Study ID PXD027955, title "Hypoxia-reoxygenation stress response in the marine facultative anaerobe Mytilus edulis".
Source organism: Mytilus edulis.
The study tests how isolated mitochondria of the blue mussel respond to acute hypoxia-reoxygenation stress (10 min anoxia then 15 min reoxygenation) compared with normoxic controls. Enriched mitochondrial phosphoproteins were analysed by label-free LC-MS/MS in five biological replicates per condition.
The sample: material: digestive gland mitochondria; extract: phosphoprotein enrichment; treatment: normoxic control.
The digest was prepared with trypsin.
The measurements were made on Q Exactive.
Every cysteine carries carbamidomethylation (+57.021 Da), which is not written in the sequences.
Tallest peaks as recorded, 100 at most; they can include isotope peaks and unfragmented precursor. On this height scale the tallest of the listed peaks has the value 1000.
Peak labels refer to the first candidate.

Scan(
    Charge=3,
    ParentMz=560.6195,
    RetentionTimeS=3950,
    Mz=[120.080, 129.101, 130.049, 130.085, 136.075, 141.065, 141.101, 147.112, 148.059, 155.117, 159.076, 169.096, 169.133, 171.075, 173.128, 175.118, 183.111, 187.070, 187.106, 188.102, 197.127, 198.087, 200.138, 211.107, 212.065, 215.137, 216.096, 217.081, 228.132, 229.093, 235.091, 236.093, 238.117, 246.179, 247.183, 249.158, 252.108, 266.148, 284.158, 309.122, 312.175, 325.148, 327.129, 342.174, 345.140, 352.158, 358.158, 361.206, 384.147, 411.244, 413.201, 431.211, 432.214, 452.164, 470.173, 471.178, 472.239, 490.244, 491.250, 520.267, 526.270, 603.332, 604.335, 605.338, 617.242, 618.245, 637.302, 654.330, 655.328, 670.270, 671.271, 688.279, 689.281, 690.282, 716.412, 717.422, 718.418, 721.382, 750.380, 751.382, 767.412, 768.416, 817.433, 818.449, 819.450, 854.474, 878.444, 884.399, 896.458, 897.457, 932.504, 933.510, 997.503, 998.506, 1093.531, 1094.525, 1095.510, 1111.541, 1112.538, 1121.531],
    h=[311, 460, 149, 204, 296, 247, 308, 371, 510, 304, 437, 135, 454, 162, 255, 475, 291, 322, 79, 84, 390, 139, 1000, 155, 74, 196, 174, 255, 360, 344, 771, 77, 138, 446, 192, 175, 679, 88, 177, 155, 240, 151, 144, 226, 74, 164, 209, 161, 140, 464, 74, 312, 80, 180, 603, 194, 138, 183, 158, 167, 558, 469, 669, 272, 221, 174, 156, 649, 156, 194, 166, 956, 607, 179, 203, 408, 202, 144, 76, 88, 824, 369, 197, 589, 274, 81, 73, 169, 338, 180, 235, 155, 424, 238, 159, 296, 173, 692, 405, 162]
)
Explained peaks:
| m/z | ion |
|---|---|
| 200.14 | a2 |
| 767.41 | y6 |
| 1111.54 | y9 |
| 654.33 | y5 |
| 526.27 | y4 |
| 175.12 | y1 |
| 411.24 | y3 |
| 997.50 | y8 |
| 1112.54 | y9 isotope |
| 768.42 | y6 isotope |
| 228.13 | b2 |
| 896.46 | y7 |
| 1094.53 | y9-NH3 |
| 312.18 | y2 |
| 998.51 | y8 isotope |
| 342.17 | b3 |
| 490.24 | y8-H2O^2 |
| 897.46 | y7 isotope |
| 352.16 | int DVH |
| 1093.53 | y9-H2O |
| 637.30 | y5-NH3 |
| 655.33 | y5 isotope |
| 211.11 | b2-NH3 |
| 325.15 | b3-NH3 |
| 327.13 | int NTE-H2O |
| 472.24 | int TELQ |
| 750.38 | y6-NH3 |
| 345.14 | int NTE |
| 878.44 | y7-H2O |
Matches: {"NLNNINTELQDVHR": "99%"}
Modified residues: none; Monoisotopic mass: 1678.8387 Da; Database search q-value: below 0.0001